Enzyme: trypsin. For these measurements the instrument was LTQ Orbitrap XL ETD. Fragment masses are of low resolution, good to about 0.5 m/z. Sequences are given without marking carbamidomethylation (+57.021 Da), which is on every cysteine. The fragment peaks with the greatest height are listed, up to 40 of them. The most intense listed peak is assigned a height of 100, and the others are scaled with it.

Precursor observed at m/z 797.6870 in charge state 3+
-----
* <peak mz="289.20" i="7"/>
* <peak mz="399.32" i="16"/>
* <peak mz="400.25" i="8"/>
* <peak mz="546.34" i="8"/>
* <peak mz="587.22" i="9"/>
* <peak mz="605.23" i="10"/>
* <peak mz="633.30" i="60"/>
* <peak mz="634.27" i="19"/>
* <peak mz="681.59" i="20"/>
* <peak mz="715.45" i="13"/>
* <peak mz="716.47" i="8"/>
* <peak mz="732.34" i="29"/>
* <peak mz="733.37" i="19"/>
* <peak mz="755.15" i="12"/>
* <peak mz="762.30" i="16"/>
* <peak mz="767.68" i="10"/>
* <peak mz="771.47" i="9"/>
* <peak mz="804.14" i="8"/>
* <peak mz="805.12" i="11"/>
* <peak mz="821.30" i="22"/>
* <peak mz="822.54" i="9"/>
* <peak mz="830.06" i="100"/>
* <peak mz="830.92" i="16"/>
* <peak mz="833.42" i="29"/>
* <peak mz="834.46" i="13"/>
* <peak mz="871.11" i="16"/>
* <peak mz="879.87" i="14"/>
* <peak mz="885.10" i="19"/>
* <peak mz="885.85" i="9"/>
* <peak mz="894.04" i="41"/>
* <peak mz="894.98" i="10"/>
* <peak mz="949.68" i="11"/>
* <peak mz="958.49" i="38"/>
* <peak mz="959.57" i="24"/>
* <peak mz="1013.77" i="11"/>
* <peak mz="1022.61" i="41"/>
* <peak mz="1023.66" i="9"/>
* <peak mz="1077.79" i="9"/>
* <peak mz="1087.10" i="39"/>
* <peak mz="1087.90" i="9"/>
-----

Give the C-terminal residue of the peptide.
Residue: arginine (R).

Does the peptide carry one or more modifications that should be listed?
None to report.

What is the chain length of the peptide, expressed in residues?
20 residues.

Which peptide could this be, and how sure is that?
SMEQEQAPERENETVSQENR
How sure: confident
Next best: none in contention

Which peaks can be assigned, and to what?
289.20 y_2
546.34 y_4
587.22 b_5-H2O
605.23 b_5
633.30 y_5
634.27 y_5 iso1
681.59 y_11^2
732.34 y_6
804.14 b_7
830.06 y_14^2
833.42 y_7
834.46 y_7 iso1
871.11 b_15-H2O^2
879.87 b_15^2
885.10 y_15-H2O^2
894.04 y_15^2
949.68 y_16-H2O^2
958.49 y_16^2
1022.61 y_17^2
1087.10 y_18^2